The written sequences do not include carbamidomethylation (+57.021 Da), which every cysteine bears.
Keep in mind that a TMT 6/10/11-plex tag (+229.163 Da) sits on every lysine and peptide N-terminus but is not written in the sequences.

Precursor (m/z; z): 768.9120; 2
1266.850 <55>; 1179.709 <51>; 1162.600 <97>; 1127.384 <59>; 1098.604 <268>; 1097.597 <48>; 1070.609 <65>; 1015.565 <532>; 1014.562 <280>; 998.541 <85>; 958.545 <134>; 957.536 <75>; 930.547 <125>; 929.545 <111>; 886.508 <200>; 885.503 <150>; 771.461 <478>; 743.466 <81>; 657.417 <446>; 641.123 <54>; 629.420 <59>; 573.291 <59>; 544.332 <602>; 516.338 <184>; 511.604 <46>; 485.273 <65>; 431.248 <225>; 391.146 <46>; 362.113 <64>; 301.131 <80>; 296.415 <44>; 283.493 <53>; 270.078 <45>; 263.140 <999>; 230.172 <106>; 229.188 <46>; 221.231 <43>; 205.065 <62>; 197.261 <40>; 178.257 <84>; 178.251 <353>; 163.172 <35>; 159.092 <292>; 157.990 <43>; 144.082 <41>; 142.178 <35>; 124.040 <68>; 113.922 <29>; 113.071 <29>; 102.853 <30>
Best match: SNLINWGM[Oxidation]LPF (99%)
Modified residues: oxidation on M8 | Elemental formula: C69[13C]4H110N15[15N]O18S | Share of listed intensity explained: 59% | Source protein: Aconitate hydratase domain protein (Dhaf_1133, B8FZW9) | Residues: 701-711 | Neutral mass: 1535.809 Da | Peptide ends: one end was not made by the enzyme | Order taken from the database: S1-N2, M8-L9, P10-F11
Marked peaks: immonium W 159.092 | GM[Oxidation] internal 205.065 | tag ion 230.172 | y2 263.140 | NW internal 301.131 | WGM[Oxidation] internal 391.146 | b2 431.248 | a3 516.338 | b3 544.332 | a4 629.420 | b4 657.417 | a5 743.466 | b5 771.461 | a6 929.545 | a6 M+1 930.547 | b6 957.536 | b7 1014.562 | b8-CH4SO 1097.597

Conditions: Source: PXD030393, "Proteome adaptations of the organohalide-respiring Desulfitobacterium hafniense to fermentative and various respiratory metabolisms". Sampled organism(s): Desulfitobacterium hafniense DCB-2. Experimental condition: strain: DCB-2; material: cells; extract: OFF-Gel peptide fraction; fraction: 07. The digesting enzyme was trypsin. Note that the data were acquired on Orbitrap Fusion Lumos with HCD fragmentation.